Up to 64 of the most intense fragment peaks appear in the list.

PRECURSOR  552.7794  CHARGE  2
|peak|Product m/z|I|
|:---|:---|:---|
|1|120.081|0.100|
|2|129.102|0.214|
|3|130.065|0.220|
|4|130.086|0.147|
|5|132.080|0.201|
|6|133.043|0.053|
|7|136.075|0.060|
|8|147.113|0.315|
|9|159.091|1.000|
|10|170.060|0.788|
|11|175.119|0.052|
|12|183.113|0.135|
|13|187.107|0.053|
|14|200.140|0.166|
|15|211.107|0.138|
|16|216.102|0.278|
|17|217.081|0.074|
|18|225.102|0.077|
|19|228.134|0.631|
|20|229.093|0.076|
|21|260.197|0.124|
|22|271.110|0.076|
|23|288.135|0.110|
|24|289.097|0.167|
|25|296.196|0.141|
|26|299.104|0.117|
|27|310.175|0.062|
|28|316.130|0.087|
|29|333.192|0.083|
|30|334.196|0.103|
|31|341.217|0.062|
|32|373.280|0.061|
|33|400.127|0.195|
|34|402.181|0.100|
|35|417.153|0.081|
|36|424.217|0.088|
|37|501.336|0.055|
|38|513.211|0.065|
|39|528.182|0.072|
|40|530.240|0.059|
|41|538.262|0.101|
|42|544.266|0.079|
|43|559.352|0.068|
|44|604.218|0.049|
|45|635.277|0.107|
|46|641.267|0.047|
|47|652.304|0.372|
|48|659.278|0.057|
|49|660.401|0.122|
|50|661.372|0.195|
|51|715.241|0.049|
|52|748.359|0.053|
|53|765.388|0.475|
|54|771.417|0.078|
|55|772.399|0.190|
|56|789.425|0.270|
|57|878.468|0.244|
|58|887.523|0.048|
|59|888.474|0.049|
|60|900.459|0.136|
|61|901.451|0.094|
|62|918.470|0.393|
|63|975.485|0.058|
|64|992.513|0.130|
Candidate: WEQC[+57.0215]QLLK
Estimated probability: 0.99
Modified residues: carbamidomethylation on C4
Calculated monoisotopic mass: 1103.5434 Da
Precursor mass error: +0.8 ppm
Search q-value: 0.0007
From protein: von Willebrand factor (VWF, P04275)
Position in protein: 222-229
Protein's organism: Homo sapiens
Termini: one end was not made by the enzyme
Identified fragments: 129.10 = y1-H2O; 130.09 = y1-NH3; 133.04 = imm. C(cam); 147.11 = y1; 159.09 = imm. W; 260.20 = y2; 288.14 = a2; 316.13 = b2; 373.28 = y3; 402.18 = internal C[+57.0215]QL; 417.15 = internal QC[+57.0215]Q; 501.34 = y4; 530.24 = internal QC[+57.0215]QL; 544.27 = precursor-NH3++; 604.22 = b4; 661.37 = y5; 715.24 = b5-NH3; 772.40 = y6-NH3; 789.43 = y6; 900.46 = y7-H2O; 901.45 = y7-NH3; 918.47 = y7

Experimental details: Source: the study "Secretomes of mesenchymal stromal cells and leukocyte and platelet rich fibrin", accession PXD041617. Sample origin: Homo sapiens. Experimental condition: material: L-PRF conditioned medium; extract: conditioned medium, 3 kDa ultrafiltration. Protein digestion was performed with trypsin. The peptide ions were fragmented by HCD; the mass spectrometer was LTQ Orbitrap Elite.